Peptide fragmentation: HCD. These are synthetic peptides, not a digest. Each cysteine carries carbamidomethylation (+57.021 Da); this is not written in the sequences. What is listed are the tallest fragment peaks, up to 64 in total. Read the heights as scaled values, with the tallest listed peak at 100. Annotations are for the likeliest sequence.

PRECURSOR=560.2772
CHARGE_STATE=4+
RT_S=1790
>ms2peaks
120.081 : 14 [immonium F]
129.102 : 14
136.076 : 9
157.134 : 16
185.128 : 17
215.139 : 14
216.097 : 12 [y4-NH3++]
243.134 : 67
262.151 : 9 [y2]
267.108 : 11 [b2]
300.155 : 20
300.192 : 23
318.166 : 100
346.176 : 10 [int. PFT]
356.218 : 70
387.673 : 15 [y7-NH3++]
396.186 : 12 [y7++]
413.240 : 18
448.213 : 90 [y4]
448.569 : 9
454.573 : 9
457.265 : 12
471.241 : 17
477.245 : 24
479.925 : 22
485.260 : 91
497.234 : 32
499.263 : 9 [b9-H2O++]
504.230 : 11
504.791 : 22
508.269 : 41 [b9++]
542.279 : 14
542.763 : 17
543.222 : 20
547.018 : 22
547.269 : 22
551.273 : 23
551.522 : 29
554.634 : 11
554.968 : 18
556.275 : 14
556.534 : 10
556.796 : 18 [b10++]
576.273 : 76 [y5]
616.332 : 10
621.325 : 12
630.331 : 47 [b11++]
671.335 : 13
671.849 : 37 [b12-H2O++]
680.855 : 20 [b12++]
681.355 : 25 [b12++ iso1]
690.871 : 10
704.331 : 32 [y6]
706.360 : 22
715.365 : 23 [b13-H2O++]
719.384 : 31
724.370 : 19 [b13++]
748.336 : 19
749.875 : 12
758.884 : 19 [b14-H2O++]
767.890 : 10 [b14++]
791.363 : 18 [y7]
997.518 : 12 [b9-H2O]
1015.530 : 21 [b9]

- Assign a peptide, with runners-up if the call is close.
  EHLQIHTGVPFTSSQQGESR - 99%

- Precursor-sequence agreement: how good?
  A theoretical m/z of 560.2779 puts the error at -1.3 ppm.

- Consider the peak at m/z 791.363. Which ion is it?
  You are looking at y7 at m/z 791.363, which corresponds to the last 7 residues (SQQGESR), charge 1+.

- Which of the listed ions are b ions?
  b2, b9, b10, b11, b12, b13 and b14.

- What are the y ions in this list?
  y2, y4, y5, y6 and y7.